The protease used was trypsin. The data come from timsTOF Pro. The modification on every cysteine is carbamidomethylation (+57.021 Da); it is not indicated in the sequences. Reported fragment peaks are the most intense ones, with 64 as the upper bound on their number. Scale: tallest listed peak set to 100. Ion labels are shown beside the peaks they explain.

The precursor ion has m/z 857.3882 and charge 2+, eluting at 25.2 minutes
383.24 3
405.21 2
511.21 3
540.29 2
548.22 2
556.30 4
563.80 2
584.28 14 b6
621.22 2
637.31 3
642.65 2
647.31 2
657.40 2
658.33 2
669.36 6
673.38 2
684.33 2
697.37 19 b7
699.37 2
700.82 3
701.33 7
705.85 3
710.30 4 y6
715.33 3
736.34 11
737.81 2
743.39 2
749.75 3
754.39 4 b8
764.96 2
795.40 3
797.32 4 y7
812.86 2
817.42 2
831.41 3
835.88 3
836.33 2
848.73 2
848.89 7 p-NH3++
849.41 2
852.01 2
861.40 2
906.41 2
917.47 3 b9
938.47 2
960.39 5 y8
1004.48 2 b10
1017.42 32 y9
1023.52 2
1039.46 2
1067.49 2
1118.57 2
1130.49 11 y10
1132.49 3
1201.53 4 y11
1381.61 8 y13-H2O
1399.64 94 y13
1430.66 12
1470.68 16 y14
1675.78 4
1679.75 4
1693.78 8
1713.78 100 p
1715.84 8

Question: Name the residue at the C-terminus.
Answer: It is lysine (K).

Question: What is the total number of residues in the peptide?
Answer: It has 16 residues.

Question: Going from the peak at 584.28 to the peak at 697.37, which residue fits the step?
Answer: With a residue mass of 113.08, leucine or isoleucine (L/I) matches the gap of 113.09.

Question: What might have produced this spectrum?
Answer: GWAPTAIGYSAQGM(ox)CK (very high)

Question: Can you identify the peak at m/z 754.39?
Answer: At m/z 754.39 the ion is b8, which denotes the first 8 residues (GWAPTAIG), charge 1+.

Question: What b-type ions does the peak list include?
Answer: b6, b7, b8, b9 and b10.